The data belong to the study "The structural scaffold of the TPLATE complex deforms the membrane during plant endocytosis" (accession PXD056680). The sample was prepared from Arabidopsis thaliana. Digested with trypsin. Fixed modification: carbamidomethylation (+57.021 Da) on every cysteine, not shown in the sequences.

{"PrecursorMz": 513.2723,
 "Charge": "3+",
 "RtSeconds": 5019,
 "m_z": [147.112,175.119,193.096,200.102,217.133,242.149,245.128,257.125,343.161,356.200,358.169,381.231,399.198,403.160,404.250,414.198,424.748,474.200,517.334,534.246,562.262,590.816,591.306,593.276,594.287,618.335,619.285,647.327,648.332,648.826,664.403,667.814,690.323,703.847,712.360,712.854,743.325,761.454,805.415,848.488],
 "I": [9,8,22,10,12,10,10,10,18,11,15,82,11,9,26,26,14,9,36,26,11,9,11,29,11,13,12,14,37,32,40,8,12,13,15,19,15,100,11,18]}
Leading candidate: AAQQYGASPFLSGLK
How sure: almost certain, 99%
Alternatives: none in contention
Mods: none; Elemental formula: C70H108N18O21; Calculated monoisotopic mass: 1536.7936 Da; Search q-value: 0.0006; Precursor neutral mass: 1536.795 Da; Termini: one end was not made by the enzyme; Order taken from the database: A1-Q4, S12-L14
Peak identities:
147.112  y1
200.102  internal-AQ
217.133  internal-PF-CO
245.128  internal-PF
257.125  internal-QQ
381.231  y7++
399.198  b4
404.250  y4
424.748  y8++
517.334  y5
562.262  b5
619.285  b6
664.403  y6
690.323  b7
761.454  y7
848.488  y8